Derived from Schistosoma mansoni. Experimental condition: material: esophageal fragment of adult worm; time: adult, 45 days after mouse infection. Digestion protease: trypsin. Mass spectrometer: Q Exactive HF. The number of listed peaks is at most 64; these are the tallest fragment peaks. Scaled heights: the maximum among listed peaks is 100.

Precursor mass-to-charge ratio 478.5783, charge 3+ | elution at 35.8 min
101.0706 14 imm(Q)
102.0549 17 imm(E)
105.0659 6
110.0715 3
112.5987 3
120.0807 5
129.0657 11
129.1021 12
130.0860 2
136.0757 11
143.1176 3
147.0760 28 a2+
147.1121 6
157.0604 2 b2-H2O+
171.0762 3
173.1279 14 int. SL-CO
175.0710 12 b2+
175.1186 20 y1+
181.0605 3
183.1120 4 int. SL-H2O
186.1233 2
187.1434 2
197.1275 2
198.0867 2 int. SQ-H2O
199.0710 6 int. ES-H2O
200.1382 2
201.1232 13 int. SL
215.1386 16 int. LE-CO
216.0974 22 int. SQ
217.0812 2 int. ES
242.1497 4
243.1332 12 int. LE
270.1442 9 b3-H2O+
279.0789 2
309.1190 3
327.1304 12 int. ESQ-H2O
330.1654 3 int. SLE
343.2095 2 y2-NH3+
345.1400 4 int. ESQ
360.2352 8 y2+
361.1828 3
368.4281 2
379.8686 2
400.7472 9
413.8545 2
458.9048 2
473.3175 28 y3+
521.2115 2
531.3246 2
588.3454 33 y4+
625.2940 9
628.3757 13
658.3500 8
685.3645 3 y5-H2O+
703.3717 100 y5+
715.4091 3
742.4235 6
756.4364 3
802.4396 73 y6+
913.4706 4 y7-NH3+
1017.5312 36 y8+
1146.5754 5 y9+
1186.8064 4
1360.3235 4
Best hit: SSLESQVDDLK(cam)R (fairly confident)
PTMs: carbamidomethylation on K11; Formula: C58H100N18O24; Mass error: -1.9 ppm; Bond coverage: 9 of 11; Measured neutral mass: 1432.713 Da